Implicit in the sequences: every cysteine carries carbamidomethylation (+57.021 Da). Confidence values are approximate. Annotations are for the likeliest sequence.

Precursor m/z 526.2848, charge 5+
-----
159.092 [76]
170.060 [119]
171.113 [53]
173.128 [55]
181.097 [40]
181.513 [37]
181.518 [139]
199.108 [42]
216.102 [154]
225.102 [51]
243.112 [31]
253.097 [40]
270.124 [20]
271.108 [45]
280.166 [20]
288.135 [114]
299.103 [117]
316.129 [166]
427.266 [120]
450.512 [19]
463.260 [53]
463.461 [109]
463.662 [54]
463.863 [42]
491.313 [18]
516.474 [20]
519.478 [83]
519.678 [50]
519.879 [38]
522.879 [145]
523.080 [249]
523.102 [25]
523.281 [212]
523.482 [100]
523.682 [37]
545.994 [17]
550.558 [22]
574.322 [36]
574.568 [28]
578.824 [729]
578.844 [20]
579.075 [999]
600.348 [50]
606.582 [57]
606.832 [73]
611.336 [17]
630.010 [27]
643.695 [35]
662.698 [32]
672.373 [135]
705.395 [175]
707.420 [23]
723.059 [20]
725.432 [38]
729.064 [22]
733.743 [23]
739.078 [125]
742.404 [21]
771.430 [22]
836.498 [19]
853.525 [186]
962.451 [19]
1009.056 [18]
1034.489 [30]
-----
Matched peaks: [(159.092, "immonium W"), (288.135, "a2"), (316.129, "b2"), (427.266, "y8^2"), (463.260, "y21^5"), (463.461, "y21^5 isotope"), (463.662, "y21^5 2nd isotope"), (463.863, "y21^5 3rd isotope"), (491.313, "y9^2"), (522.879, "prec-17^5"), (523.080, "prec-17^5 isotope"), (523.281, "prec-17^5 2nd isotope"), (523.482, "prec-17^5 3rd isotope"), (545.994, "y15^3"), (600.348, "y16^3"), (672.373, "y18^3"), (705.395, "y19^3"), (739.078, "y20^3"), (771.430, "y21^3"), (836.498, "y8-17"), (853.525, "y8")]
Interpretation: WEPTVSEYRELQGAKPLTRPAAK (0.90)
Chemical formula: C118H187N33O35; Precursor mass error: +0.3 ppm; Bond coverage: 8 of 22; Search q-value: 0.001; Precursor neutral mass: 2626.388 Da; Order not shown by the fragments: W1-E2, S6-E7, R9-A14, P16-K23

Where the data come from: Source organism: Chlamydomonas reinhardtii. Sample conditions: strain: CC-4422 (dhc1b-3, mt+); genotype: dhc1b-3 temperature-sensitive dynein-2 heavy chain mutant; material: cilia; treatment: 34 °C for 10 hours, in situ DSSO cross-linking; medium: Tris-acetate-phosphate (TAP); extract: DSSO cross-linked peptides, size exclusion chromatography fraction; fraction: SEC C4. Digest: trypsin. The mass spectrometer used for acquisition was Orbitrap Eclipse.